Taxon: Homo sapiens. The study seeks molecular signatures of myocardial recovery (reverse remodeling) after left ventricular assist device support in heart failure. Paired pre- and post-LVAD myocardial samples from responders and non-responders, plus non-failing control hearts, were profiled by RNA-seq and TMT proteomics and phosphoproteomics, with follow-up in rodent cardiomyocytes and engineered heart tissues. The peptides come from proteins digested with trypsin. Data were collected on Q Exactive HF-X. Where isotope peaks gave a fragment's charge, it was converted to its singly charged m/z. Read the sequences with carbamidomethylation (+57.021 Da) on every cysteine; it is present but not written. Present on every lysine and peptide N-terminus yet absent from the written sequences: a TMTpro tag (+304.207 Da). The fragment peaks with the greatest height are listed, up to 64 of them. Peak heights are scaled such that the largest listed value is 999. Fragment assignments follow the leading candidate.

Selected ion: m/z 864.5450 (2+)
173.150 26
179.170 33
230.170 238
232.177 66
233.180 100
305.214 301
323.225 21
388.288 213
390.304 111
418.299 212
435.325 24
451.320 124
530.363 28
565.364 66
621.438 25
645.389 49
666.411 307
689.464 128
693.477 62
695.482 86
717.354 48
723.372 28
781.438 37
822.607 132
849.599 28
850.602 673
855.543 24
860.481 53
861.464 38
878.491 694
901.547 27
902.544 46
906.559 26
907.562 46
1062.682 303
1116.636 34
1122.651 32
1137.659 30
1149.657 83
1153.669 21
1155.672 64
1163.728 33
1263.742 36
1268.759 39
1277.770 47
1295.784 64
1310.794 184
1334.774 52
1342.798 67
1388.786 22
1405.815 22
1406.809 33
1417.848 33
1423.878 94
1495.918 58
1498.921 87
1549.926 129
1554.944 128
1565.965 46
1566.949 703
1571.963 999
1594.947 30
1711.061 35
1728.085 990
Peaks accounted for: 305.214 tag ion, 390.304 a1, 418.299 b1, 451.320 y1, 565.364 y2, 645.389 int. KPD, 666.411 y3, 781.438 y4, 822.607 a2, 850.602 b2, 855.543 precursor-H2O^2, 860.481 y5-H2O, 861.464 y5-NH3, 878.491 y5, 1062.682 b4, 1163.728 b5, 1277.770 b6, 1310.794 y6, 1728.085 precursor
Candidate sequences: {"LKPDTNK": "very high"}
Molecular formula: C59[13C]21H137N13[15N]6O21; Calculated mass: 1727.0763 Da; Bond coverage: 6 of 6; Species: Homo sapiens